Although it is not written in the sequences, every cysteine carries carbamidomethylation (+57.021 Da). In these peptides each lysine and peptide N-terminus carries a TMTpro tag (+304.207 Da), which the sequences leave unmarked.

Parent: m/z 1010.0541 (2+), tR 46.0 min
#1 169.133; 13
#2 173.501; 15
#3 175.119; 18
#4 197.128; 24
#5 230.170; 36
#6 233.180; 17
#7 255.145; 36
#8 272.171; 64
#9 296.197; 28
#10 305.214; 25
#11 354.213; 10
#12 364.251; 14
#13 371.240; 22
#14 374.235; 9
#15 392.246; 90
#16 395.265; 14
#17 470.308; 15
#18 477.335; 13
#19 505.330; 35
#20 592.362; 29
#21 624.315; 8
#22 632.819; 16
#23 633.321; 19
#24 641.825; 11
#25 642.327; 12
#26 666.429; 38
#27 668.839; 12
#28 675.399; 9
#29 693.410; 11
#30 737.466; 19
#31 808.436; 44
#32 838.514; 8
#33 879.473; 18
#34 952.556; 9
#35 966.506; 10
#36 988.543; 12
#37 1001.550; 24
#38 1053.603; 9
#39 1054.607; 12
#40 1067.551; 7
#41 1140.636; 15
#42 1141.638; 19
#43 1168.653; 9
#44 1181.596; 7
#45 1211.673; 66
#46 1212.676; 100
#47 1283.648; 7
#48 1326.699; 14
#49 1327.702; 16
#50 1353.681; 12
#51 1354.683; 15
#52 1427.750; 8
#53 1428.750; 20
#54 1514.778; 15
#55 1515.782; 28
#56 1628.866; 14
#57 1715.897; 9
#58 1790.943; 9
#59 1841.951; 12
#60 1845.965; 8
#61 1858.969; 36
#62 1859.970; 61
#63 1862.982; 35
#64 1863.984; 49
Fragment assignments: 169.133 PV-CO internal, 175.119 y1, 197.128 PV internal, 255.145 y2-NH3, 272.171 y2, 296.197 PVV internal, 305.214 intact tag, 354.213 y3-NH3, 364.251 a1, 371.240 y3, 392.246 b1, 395.265 PVVV internal, 470.308 y4, 477.335 a2, 505.330 b2, 592.362 b3, 666.429 y6, 675.399 b4-H2O, 693.410 b4, 737.466 y7, 808.436 b5, 838.514 y8, 879.473 b6, 952.556 y9, 966.506 b7, 1001.550 prec-NH3++, 1053.603 y10, 1067.551 b8, 1140.636 y11, 1141.638 y11 iso1, 1181.596 b9, 1211.673 y12, 1326.699 y13, 1327.702 y13 iso1, 1353.681 b11, 1354.683 b11 iso1, 1427.750 y14, 1514.778 y15
Interpretation: SLSTDASTNTAPVVVPR (99%)
Elemental formula: C80[13C]7H148N22[15N]2O30; Calculated mass: 2018.0969 Da; Error: -1.6 ppm; Explained intensity: 59%; Backbone bonds with an ion: 15 of 16; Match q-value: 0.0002; Species: Rattus norvegicus; Measured neutral mass: 2018.094 Da

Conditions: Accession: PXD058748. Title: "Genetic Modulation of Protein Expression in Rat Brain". Derived from Rattus norvegicus. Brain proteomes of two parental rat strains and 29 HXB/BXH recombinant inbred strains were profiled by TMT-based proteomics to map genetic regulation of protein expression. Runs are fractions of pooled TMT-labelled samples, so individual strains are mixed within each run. Whole brain lysed in urea, Lys-C and trypsin digestion, 11-plex or 16-plex TMT labelling, offline basic reversed-phase fractionation, acidic LC-MS/MS on Orbitrap Fusion. Sample conditions: material: whole brain. Proteins were subjected to digestion with trypsin. Spectra from Orbitrap Fusion, fragmentation method HCD.